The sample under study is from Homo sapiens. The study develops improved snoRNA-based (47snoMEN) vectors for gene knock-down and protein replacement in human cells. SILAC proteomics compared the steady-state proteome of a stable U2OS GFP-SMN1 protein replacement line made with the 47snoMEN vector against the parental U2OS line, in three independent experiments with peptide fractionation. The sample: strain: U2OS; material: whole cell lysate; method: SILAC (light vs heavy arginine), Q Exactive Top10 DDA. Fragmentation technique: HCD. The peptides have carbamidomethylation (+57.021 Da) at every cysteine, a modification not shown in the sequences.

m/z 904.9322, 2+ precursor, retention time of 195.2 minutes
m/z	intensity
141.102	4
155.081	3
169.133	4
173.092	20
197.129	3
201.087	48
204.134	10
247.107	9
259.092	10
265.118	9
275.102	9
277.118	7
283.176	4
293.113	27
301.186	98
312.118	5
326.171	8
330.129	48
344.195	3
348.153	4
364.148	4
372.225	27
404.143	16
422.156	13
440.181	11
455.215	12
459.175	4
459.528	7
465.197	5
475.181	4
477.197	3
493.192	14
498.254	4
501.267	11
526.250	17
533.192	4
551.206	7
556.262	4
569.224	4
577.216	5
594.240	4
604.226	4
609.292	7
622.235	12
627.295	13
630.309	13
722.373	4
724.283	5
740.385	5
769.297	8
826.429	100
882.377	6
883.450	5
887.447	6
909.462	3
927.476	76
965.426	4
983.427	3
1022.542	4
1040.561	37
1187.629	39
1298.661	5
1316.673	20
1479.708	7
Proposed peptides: {"AEEYEFLTPVEEAPKG": 0.99}
Chemical formula: C82H121N17O29; Error: -1.0 ppm; Explained intensity: 86%; Backbone bonds with an ion: 12 of 15; Protein: Rho GDP-dissociation inhibitor 1 (ARHGDIA, P52565); Species: Homo sapiens; Precursor neutral mass: 1807.850 Da; Residues the ladder does not order: A1-E2, P9-V10, K15-G16
Ions assigned:
141.102	4	none
155.081	3	none
169.133	4	PV-CO internal
173.092	20	a2
197.129	3	PV internal
201.087	48	b2
204.134	10	y2
247.107	9	none
259.092	10	EE internal
265.118	9	EY-CO internal
275.102	9	EY-H2O internal
277.118	7	EF internal
283.176	4	y3-H2O
293.113	27	EY internal
301.186	98	y3
312.118	5	b3-H2O
326.171	8	PVE internal
330.129	48	b3
344.195	3	none
348.153	4	none
364.148	4	none
372.225	27	y4
404.143	16	EEY-H2O internal
422.156	13	EEY internal
440.181	11	YEF internal
455.215	12	PVEE internal
459.175	4	none
459.528	7	none
465.197	5	a4
475.181	4	b4-H2O
477.197	3	none
493.192	14	b4
498.254	4	none
501.267	11	y5
526.250	17	PVEEA internal
533.192	4	none
551.206	7	none
556.262	4	none
569.224	4	EYEF internal
577.216	5	none
594.240	4	a5
604.226	4	b5-H2O
609.292	7	none
622.235	12	b5
627.295	13	none
630.309	13	y6
722.373	4	none
724.283	5	none
740.385	5	none
769.297	8	b6
826.429	100	y8
882.377	6	none
883.450	5	none
887.447	6	none
909.462	3	y9-H2O
927.476	76	y9
965.426	4	b8-H2O
983.427	3	b8
1022.542	4	y10-H2O
1040.561	37	y10
1187.629	39	y11
1298.661	5	y12-H2O
1316.673	20	y12
1479.708	7	none